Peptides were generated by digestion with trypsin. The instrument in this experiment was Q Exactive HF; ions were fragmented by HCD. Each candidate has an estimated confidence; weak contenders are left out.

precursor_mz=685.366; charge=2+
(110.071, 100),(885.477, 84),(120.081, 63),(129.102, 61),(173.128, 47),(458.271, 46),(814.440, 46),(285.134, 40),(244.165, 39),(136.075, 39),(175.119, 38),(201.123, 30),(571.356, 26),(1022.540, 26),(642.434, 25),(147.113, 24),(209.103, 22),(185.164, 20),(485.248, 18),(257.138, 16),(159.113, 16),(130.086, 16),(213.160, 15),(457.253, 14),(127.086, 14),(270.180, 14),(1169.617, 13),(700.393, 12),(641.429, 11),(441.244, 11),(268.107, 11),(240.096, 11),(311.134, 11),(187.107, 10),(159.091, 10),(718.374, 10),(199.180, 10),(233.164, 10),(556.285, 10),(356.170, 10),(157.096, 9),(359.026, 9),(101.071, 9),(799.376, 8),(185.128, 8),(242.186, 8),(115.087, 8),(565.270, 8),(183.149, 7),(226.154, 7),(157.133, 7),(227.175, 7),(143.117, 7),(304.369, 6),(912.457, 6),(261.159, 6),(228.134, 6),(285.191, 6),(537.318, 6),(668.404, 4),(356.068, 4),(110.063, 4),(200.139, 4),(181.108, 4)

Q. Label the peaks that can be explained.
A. y_1 +R 175.12, y_4 +PSV 458.27, y_5 +I 571.36, y_6 +E 700.39, y_7 +N 814.44, y_8 +A 885.48, y_9 +H 1022.54, b_2 +SI 201.12, b_4 +FH 485.25, b_5 +A 556.29, b_7 +NE 799.38, b_8 +I 912.46, y_4-NH3 441.24, a_2 173.13, a_4 457.25, internal SV-CO 159.11, internal HA-CO 181.11, internal SV 187.11, internal HA 209.10, internal IF-CO 233.16, internal FH-CO 257.14, internal IF 261.16, internal FH 285.13, internal FHA 356.17, immonium H 110.07, immonium F 120.08

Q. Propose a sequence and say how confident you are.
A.
  SIFHANEIPSVR | 99%

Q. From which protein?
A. EF-hand domain-containing protein (PCOR1329_LOCUS49542, A0ABN9ULA0, Prorocentrum cordatum), residues 40 to 51.

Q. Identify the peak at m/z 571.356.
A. m/z 571.356 is labelled y_5, which refers to the last 5 residues (IPSVR), charge 1+.

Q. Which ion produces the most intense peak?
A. mz=110.071; ion=immonium H; description=the immonium ion of histidine